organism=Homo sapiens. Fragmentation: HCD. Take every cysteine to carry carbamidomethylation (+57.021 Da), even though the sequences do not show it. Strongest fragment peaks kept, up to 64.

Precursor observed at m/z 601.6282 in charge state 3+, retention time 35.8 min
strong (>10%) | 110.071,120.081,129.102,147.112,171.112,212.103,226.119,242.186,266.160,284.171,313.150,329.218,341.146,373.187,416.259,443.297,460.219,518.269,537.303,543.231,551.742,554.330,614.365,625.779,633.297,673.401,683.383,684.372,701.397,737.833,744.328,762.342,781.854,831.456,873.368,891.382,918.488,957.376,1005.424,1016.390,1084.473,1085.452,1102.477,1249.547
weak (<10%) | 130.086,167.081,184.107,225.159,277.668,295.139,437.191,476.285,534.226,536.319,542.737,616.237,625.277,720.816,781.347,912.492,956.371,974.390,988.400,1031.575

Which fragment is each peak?
| m/z | ion |
|---|---|
| 110.07 | imm H |
| 120.08 | imm F |
| 129.10 | y(1)-H2O |
| 130.09 | y(1)-NH3 |
| 147.11 | y(1) |
| 184.11 | int(PN-CO) |
| 212.10 | int(PN) |
| 225.16 | b(2)-NH3 |
| 226.12 | int(PQ) |
| 242.19 | b(2) |
| 266.16 | y(2)-H2O |
| 277.67 | b(5)++ |
| 284.17 | y(2) |
| 295.14 | int(SPQ-H2O) |
| 313.15 | int(SPQ) |
| 329.22 | b(3) |
| 341.15 | int(PNE) |
| 373.19 | int(PQF) |
| 437.19 | y(7)-H2O++ |
| 460.22 | int(SPQF) |
| 518.27 | y(4) |
| 536.32 | b(5)-H2O |
| 537.30 | b(5)-NH3 |
| 542.74 | y(9)-H2O++ |
| 543.23 | y(9)-NH3++ |
| 551.74 | y(9)++ |
| 554.33 | b(5) |
| 625.28 | y(10)++ |
| 625.78 | y(10)++ iso1 |
| 633.30 | y(5) |
| 673.40 | a(6) |
| 683.38 | b(6)-H2O |
| 684.37 | b(6)-NH3 |
| 701.40 | b(6) |
| 737.83 | y(12)++ |
| 744.33 | y(6)-H2O |
| 762.34 | y(6) |
| 781.35 | y(13)++ |
| 781.85 | y(13)++ iso1 |
| 873.37 | y(7)-H2O |
| 891.38 | y(7) |
| 912.49 | b(8) |
| 988.40 | y(8)-NH3 |
| 1005.42 | y(8) |
| 1084.47 | y(9)-H2O |
| 1085.45 | y(9)-NH3 |
| 1102.48 | y(9) |
| 1249.55 | y(10) |

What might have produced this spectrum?
KLSPQFPNEEDSFHK
Reliability: 99%
Alternative assignments: nothing close

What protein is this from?
Translation initiation factor eIF2B subunit beta (EIF2B2, P49770), residues 273 to 287.

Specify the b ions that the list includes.
b2, b3, b5, b6 and b8.

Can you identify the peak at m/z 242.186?
Peak m/z 242.186 -> b(2): the first 2 residues (KL), charge 1+.

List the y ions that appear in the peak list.
y1, y2, y4, y5, y6, y7, y8, y9, y10, y12 and y13.